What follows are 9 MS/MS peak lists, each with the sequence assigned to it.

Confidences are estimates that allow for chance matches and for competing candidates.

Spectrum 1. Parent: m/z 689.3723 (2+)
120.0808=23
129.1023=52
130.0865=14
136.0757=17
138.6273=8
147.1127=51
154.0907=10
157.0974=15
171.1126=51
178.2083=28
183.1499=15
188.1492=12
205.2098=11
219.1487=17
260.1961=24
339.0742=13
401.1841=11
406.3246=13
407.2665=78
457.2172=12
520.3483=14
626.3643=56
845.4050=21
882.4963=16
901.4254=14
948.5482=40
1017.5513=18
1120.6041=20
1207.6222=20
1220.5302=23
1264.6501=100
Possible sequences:
#1 IGSGDSNNLLFLK, very high
Modifications: none
Monoisotopic mass: 1376.7300 Da
Precursor mass error: +0.0 ppm
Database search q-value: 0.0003
Explained peaks:
120.0808=23 [imm F]
129.1023=52 [y1-H2O]
130.0865=14 [y1-NH3]
136.0757=17 [?]
138.6273=8 [?]
147.1127=51 [y1]
154.0907=10 [?]
157.0974=15 [?]
171.1126=51 [b2]
178.2083=28 [?]
183.1499=15 [?]
188.1492=12 [?]
205.2098=11 [?]
219.1487=17 [?]
260.1961=24 [y2]
339.0742=13 [?]
401.1841=11 [?]
406.3246=13 [?]
407.2665=78 [y3]
457.2172=12 [?]
520.3483=14 [y4]
626.3643=56 [?]
845.4050=21 [?]
882.4963=16 [?]
901.4254=14 [?]
948.5482=40 [y8]
1017.5513=18 [?]
1120.6041=20 [y10]
1207.6222=20 [y11]
1220.5302=23 [?]
1264.6501=100 [y12]

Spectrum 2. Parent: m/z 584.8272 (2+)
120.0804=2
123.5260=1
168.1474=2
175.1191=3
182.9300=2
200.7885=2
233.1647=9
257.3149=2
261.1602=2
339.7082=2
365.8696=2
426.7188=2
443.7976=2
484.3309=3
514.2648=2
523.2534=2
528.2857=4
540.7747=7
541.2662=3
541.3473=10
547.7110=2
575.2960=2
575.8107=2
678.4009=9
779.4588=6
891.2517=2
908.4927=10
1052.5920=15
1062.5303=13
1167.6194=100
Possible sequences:
#1 LFETHGPIVR, very high
Modifications: none
Monoisotopic mass: 1167.6400 Da
Precursor mass error: -0.2 ppm
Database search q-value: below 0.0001
Explained peaks:
120.0804=2 [imm F]
123.5260=1 [?]
168.1474=2 [?]
175.1191=3 [y1]
182.9300=2 [?]
200.7885=2 [?]
233.1647=9 [a2]
257.3149=2 [?]
261.1602=2 [b2]
339.7082=2 [y6 2+]
365.8696=2 [?]
426.7188=2 [?]
443.7976=2 [?]
484.3309=3 [y4]
514.2648=2 [?]
523.2534=2 [?]
528.2857=4 [y9 2+]
540.7747=7 [?]
541.2662=3 [?]
541.3473=10 [y5]
547.7110=2 [?]
575.2960=2 [?]
575.8107=2 [p-H2O 2+]
678.4009=9 [y6]
779.4588=6 [y7]
891.2517=2 [?]
908.4927=10 [y8]
1052.5920=15 [?]
1062.5303=13 [?]
1167.6194=100 [?]

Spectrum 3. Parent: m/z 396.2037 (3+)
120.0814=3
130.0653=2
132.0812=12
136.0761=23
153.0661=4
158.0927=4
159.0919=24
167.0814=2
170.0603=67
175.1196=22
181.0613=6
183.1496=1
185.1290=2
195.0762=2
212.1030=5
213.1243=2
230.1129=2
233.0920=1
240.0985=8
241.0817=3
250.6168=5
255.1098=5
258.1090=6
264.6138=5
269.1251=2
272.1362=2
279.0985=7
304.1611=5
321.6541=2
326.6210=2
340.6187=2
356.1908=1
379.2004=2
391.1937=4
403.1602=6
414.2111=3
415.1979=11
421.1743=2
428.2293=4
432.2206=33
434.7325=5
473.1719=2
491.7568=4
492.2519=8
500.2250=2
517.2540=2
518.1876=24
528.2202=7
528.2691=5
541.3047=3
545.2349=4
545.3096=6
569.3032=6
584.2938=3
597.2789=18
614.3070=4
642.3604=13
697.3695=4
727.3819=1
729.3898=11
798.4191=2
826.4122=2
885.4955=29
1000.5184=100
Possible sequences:
#1 WDRSPLQER, very high
Modifications: none
Monoisotopic mass: 1185.5891 Da
Precursor mass error: +0.2 ppm
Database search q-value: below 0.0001
Explained peaks:
120.0814=3 [?]
130.0653=2 [?]
132.0812=12 [?]
136.0761=23 [?]
153.0661=4 [?]
158.0927=4 [y1-NH3]
159.0919=24 [imm W]
167.0814=2 [?]
170.0603=67 [?]
175.1196=22 [y1]
181.0613=6 [?]
183.1496=1 [?]
185.1290=2 [?]
195.0762=2 [?]
212.1030=5 [?]
213.1243=2 [?]
230.1129=2 [internal QE-CO]
233.0920=1 [?]
240.0985=8 [internal QE-H2O]
241.0817=3 [?]
250.6168=5 [?]
255.1098=5 [?]
258.1090=6 [internal QE]
264.6138=5 [b4-NH3 2+]
269.1251=2 [?]
272.1362=2 [internal DR]
279.0985=7 [?]
304.1611=5 [y2]
321.6541=2 [b5 2+]
326.6210=2 [?]
340.6187=2 [?]
356.1908=1 [y6-H2O 2+]
379.2004=2 [?]
391.1937=4 [?]
403.1602=6 [?]
414.2111=3 [y3-H2O]
415.1979=11 [y3-NH3]
421.1743=2 [?]
428.2293=4 [?]
432.2206=33 [y3]
434.7325=5 [y7-NH3 2+]
473.1719=2 [?]
491.7568=4 [y8-H2O 2+]
492.2519=8 [y8-NH3 2+]
500.2250=2 [?]
517.2540=2 [?]
518.1876=24 [?]
528.2202=7 [b4-NH3]
528.2691=5 [?]
541.3047=3 [?]
545.2349=4 [?]
545.3096=6 [y4]
569.3032=6 [?]
584.2938=3 [?]
597.2789=18 [?]
614.3070=4 [?]
642.3604=13 [y5]
697.3695=4 [?]
727.3819=1 [?]
729.3898=11 [y6]
798.4191=2 [?]
826.4122=2 [?]
885.4955=29 [y7]
1000.5184=100 [y8]

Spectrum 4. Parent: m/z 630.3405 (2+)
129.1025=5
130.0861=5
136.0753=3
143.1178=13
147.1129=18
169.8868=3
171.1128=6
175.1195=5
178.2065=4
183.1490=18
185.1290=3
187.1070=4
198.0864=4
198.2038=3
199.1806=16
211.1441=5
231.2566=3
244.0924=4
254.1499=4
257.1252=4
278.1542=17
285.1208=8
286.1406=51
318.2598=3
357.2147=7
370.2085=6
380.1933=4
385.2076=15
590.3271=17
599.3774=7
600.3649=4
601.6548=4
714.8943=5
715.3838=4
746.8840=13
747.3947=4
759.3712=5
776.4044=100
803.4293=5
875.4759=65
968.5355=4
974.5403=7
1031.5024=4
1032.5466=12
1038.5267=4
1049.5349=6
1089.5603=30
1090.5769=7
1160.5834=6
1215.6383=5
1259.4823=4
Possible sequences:
#1 VADVVWNSLTR, very high
Modifications: none
Monoisotopic mass: 1258.6670 Da
Precursor mass error: -0.4 ppm
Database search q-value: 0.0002
Explained peaks:
129.1025=5 [?]
130.0861=5 [?]
136.0753=3 [?]
143.1178=13 [a2]
147.1129=18 [?]
169.8868=3 [?]
171.1128=6 [b2]
175.1195=5 [y1]
178.2065=4 [?]
183.1490=18 [?]
185.1290=3 [?]
187.1070=4 [?]
198.0864=4 [?]
198.2038=3 [?]
199.1806=16 [?]
211.1441=5 [?]
231.2566=3 [?]
244.0924=4 [?]
254.1499=4 [?]
257.1252=4 [?]
278.1542=17 [?]
285.1208=8 [?]
286.1406=51 [b3]
318.2598=3 [?]
357.2147=7 [a4]
370.2085=6 [?]
380.1933=4 [y6-NH3 2+]
385.2076=15 [b4]
590.3271=17 [y5]
599.3774=7 [?]
600.3649=4 [?]
601.6548=4 [?]
714.8943=5 [?]
715.3838=4 [?]
746.8840=13 [?]
747.3947=4 [?]
759.3712=5 [y6-NH3]
776.4044=100 [y6]
803.4293=5 [?]
875.4759=65 [y7]
968.5355=4 [?]
974.5403=7 [y8]
1031.5024=4 [?]
1032.5466=12 [?]
1038.5267=4 [?]
1049.5349=6 [?]
1089.5603=30 [y9]
1090.5769=7 [?]
1160.5834=6 [y10]
1215.6383=5 [?]
1259.4823=4 [?]

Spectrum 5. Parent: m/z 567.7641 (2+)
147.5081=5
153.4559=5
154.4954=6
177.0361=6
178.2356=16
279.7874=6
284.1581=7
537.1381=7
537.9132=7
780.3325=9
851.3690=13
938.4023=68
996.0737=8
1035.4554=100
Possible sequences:
#1 VPSANSSGMER, high
Modifications: none
Monoisotopic mass: 1133.5135 Da
Precursor mass error: +0.1 ppm
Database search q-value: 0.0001
Explained peaks:
147.5081=5 [?]
153.4559=5 [?]
154.4954=6 [?]
177.0361=6 [?]
178.2356=16 [?]
279.7874=6 [?]
284.1581=7 [b3]
537.1381=7 [?]
537.9132=7 [?]
780.3325=9 [y7]
851.3690=13 [y8]
938.4023=68 [y9]
996.0737=8 [?]
1035.4554=100 [y10]

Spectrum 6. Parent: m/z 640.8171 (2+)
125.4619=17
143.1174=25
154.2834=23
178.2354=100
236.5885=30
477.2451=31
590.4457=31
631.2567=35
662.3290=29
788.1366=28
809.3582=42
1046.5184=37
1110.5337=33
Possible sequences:
#1 VASTLM(ox)NAQSSR, high
Modifications: oxidation on M6
Monoisotopic mass: 1279.6190 Da
Precursor mass error: +0.5 ppm
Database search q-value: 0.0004
Explained peaks:
125.4619=17 [?]
143.1174=25 [a2]
154.2834=23 [?]
178.2354=100 [?]
236.5885=30 [?]
477.2451=31 [y4]
590.4457=31 [?]
631.2567=35 [?]
662.3290=29 [y6]
788.1366=28 [?]
809.3582=42 [y7]
1046.5184=37 [y10-CH4SO]
1110.5337=33 [y10]

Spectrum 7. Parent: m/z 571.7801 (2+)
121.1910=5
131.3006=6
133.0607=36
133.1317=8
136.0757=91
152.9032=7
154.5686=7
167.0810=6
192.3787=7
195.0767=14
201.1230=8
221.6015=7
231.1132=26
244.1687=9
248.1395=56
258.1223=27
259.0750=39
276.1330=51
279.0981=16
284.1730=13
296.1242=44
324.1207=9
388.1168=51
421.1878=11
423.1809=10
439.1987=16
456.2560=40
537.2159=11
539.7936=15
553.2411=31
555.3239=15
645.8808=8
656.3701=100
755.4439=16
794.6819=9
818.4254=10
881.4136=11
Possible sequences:
#1 (pyro)-QM(ox)EVTVATHK, very high
Modifications: cyclisation to pyroglutamate on the N-terminus and oxidation on M2
Monoisotopic mass: 1141.5438 Da
Precursor mass error: +1.7 ppm
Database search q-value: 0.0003
Explained peaks:
121.1910=5 [?]
131.3006=6 [?]
133.0607=36 [?]
133.1317=8 [?]
136.0757=91 [?]
152.9032=7 [?]
154.5686=7 [?]
167.0810=6 [?]
192.3787=7 [?]
195.0767=14 [b2-CH4SO]
201.1230=8 [?]
221.6015=7 [?]
231.1132=26 [?]
244.1687=9 [?]
248.1395=56 [?]
258.1223=27 [?]
259.0750=39 [b2]
276.1330=51 [?]
279.0981=16 [?]
284.1730=13 [y2]
296.1242=44 [?]
324.1207=9 [b3-CH4SO]
388.1168=51 [b3]
421.1878=11 [?]
423.1809=10 [?]
439.1987=16 [?]
456.2560=40 [y4]
537.2159=11 [?]
539.7936=15 [?]
553.2411=31 [?]
555.3239=15 [y5]
645.8808=8 [?]
656.3701=100 [y6]
755.4439=16 [y7]
794.6819=9 [?]
818.4254=10 [?]
881.4136=11 [?]

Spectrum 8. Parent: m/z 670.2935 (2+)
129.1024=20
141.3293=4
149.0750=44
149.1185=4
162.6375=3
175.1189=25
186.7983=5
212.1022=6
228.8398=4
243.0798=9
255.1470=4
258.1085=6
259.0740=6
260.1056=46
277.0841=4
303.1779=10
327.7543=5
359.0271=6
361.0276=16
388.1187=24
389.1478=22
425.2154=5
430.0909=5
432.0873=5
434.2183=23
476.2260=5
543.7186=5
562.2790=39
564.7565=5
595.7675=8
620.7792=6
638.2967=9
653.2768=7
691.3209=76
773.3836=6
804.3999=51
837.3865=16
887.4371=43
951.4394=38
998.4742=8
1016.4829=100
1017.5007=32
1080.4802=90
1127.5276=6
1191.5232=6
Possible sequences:
#1 MQEM(ox)LEQMQR, very high
Modifications: oxidation on M4
Monoisotopic mass: 1338.5730 Da
Precursor mass error: -0.4 ppm
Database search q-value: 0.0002
Explained peaks:
129.1024=20 [?]
141.3293=4 [?]
149.0750=44 [?]
149.1185=4 [?]
162.6375=3 [?]
175.1189=25 [y1]
186.7983=5 [?]
212.1022=6 [?]
228.8398=4 [?]
243.0798=9 [b2-NH3]
255.1470=4 [?]
258.1085=6 [internal QE]
259.0740=6 [internal EM(ox)-H2O]
260.1056=46 [b2]
277.0841=4 [internal EM(ox)]
303.1779=10 [y2]
327.7543=5 [?]
359.0271=6 [?]
361.0276=16 [?]
388.1187=24 [?]
389.1478=22 [b3]
425.2154=5 [?]
430.0909=5 [?]
432.0873=5 [?]
434.2183=23 [y3]
476.2260=5 [y7 2+]
543.7186=5 [?]
562.2790=39 [y4]
564.7565=5 [?]
595.7675=8 [y9-H2O 2+]
620.7792=6 [?]
638.2967=9 [p-CH4SO 2+]
653.2768=7 [?]
691.3209=76 [y5]
773.3836=6 [?]
804.3999=51 [y6]
837.3865=16 [?]
887.4371=43 [y7-CH4SO]
951.4394=38 [y7]
998.4742=8 [?]
1016.4829=100 [y8-CH4SO]
1017.5007=32 [?]
1080.4802=90 [y8]
1127.5276=6 [?]
1191.5232=6 [y9-NH3]

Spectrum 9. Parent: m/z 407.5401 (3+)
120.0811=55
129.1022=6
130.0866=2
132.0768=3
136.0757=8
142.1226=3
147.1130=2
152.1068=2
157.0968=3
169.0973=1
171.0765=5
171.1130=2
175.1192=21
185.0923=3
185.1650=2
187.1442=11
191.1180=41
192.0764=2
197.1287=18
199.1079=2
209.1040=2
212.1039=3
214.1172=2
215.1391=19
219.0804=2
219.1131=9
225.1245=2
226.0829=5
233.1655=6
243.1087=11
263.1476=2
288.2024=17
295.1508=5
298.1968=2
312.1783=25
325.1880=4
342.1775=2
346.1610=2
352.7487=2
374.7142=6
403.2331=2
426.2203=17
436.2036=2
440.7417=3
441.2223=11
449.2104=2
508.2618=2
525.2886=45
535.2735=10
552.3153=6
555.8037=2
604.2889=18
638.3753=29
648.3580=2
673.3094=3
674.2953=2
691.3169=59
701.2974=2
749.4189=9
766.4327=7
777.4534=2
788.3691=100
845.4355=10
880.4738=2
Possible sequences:
#1 AFLTPSYEHR, very high
Modifications: none
Monoisotopic mass: 1219.5986 Da
Precursor mass error: -0.1 ppm
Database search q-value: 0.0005
Explained peaks:
120.0811=55 [imm F]
129.1022=6 [?]
130.0866=2 [?]
132.0768=3 [?]
136.0757=8 [imm Y]
142.1226=3 [?]
147.1130=2 [?]
152.1068=2 [?]
157.0968=3 [internal PS-CO]
169.0973=1 [?]
171.0765=5 [?]
171.1130=2 [internal TP-CO]
175.1192=21 [y1]
185.0923=3 [internal PS]
185.1650=2 [?]
187.1442=11 [internal LT-CO]
191.1180=41 [a2]
192.0764=2 [?]
197.1287=18 [internal LT-H2O]
199.1079=2 [internal TP]
209.1040=2 [?]
212.1039=3 [?]
214.1172=2 [?]
215.1391=19 [internal LT]
219.0804=2 [?]
219.1131=9 [b2]
225.1245=2 [?]
226.0829=5 [?]
233.1655=6 [?]
243.1087=11 [?]
263.1476=2 [?]
288.2024=17 [?]
295.1508=5 [y2-NH3]
298.1968=2 [?]
312.1783=25 [y2]
325.1880=4 [?]
342.1775=2 [?]
346.1610=2 [y5 2+]
352.7487=2 [?]
374.7142=6 [?]
403.2331=2 [?]
426.2203=17 [?]
436.2036=2 [y7-H2O 2+]
440.7417=3 [?]
441.2223=11 [y3]
449.2104=2 [?]
508.2618=2 [?]
525.2886=45 [?]
535.2735=10 [?]
552.3153=6 [?]
555.8037=2 [?]
604.2889=18 [y4]
638.3753=29 [?]
648.3580=2 [?]
673.3094=3 [y5-H2O]
674.2953=2 [y5-NH3]
691.3169=59 [y5]
701.2974=2 [?]
749.4189=9 [?]
766.4327=7 [?]
777.4534=2 [?]
788.3691=100 [y6]
845.4355=10 [?]
880.4738=2 [?]

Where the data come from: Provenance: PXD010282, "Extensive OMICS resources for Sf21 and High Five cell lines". The study's record names Spodoptera frugiperda and Trichoplusia ni. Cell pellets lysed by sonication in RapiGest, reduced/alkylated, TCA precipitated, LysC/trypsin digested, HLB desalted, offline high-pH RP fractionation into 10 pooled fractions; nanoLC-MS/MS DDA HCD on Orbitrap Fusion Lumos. Proteolytic enzyme: trypsin. Peaks come from MaxQuant's processed lists, in which most multiply charged fragments are given as 1+.